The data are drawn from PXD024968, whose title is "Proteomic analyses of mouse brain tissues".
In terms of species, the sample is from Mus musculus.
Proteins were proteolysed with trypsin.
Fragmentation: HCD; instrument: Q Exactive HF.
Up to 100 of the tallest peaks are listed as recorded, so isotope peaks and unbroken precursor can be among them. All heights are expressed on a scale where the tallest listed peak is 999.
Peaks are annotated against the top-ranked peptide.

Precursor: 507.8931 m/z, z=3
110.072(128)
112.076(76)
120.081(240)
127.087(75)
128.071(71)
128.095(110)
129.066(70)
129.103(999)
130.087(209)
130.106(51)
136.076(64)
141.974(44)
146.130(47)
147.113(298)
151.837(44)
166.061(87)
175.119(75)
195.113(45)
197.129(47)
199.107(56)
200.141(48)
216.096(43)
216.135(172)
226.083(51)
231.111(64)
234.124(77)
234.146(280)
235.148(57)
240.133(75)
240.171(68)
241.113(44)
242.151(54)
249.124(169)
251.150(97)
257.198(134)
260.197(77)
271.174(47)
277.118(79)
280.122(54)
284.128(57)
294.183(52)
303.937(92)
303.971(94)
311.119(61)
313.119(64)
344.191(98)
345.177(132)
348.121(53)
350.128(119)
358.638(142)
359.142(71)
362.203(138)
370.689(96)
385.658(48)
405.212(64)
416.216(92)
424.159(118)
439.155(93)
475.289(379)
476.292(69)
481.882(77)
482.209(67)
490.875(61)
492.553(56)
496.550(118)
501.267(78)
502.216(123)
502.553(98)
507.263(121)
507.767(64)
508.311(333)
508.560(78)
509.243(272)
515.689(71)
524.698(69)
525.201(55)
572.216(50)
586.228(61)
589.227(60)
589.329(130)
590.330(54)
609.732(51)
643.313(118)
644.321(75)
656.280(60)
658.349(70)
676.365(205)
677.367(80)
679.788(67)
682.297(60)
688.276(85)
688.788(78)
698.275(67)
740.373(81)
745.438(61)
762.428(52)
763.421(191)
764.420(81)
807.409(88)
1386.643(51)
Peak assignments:
- immonium F, 120.081
- b2^2+, 129.103
- y1-NH3, 130.087
- y1, 147.113
- y2-H2O, 216.135
- y2, 234.146
- y2 M+1, 235.148
- b2-NH3, 240.171
- int LQ, 242.151
- int FE-CO, 249.124
- b2, 257.198
- int FE, 277.118
- y3-H2O, 344.191
- y3-NH3, 345.177
- int EMS, 348.121
- y3, 362.203
- b3, 439.155
- y4, 475.289
- y4 M+1, 476.292
- precursor-NH3^3+, 502.216
- precursor-NH3^3+ M+1, 502.553
- b8-NH3^2+, 515.689
- b9-NH3^2+, 572.216
- b4, 586.228
- y5, 589.329
- y5 M+1, 590.330
- y6-H2O, 658.349
- y6, 676.365
- y6 M+1, 677.367
- b11^2+, 688.276
- y7, 807.409
Sequences that fit:
  KKEFEMSNLQSK and an iron(III) ion in place of three protons (+52.911 Da), position not fixed by the fragments [fairly confident, 90%]
Precursor neutral mass: 1520.657 Da